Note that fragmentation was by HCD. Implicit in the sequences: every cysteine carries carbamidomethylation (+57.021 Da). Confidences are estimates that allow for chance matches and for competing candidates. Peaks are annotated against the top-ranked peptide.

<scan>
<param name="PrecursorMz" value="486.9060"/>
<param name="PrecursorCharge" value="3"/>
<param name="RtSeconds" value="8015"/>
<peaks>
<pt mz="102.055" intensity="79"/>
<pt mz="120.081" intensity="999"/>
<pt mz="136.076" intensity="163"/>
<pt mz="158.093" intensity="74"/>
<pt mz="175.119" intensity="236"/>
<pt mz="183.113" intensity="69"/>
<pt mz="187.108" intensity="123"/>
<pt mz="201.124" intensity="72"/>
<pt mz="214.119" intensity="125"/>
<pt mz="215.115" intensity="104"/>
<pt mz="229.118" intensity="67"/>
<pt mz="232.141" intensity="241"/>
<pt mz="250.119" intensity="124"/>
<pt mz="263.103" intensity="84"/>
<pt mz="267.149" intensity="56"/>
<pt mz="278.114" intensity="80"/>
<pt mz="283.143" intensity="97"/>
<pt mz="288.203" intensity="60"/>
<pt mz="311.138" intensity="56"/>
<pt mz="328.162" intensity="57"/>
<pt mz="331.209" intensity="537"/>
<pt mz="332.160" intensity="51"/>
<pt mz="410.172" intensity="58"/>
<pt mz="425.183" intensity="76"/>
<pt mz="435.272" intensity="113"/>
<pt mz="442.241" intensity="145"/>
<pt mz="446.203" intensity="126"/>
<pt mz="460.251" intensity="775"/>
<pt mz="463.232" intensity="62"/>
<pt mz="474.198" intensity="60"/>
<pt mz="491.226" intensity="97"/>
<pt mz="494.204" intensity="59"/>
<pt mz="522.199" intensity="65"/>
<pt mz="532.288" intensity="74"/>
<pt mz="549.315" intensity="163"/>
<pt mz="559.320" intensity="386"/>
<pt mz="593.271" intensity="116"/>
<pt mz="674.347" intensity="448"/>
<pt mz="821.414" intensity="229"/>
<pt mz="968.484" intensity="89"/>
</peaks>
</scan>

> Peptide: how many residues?
The peptide is 13 residues long.

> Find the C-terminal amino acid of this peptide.
Arginine (R).

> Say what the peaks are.
- 175.119: y1+
- 232.141: y2+
- 331.209: y3+
- 460.251: y4+
- 559.320: y5+
- 674.347: y6+
- 821.414: y7+
- 968.484: y8+
- 214.119: b3+
- 328.162: b4+
- 491.226: b5+
- 158.093: y1-NH3+
- 215.115: y2-NH3+
- 442.241: y4-H2O+
- 311.138: b4-NH3+
- 474.198: b5-NH3+
- 463.232: a5+
- 201.124: int(VE-CO)
- 229.118: int(VE)
- 250.119: int(NY-CO)
- 263.103: int(FD)
- 278.114: int(NY)
- 410.172: int(FFD)
- 425.183: int(NYF)
- 102.055: immonium E
- 120.081: immonium F
- 136.076: immonium Y

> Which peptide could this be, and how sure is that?
  GGVNYFFDVEVGR	99%

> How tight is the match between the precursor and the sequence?
A theoretical m/z of 486.9053 puts the error at +1.5 ppm.

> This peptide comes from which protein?
Cystatin-S (CST4, P01036), residues 79 to 91; the same sequence is also encoded elsewhere (other genes: 1).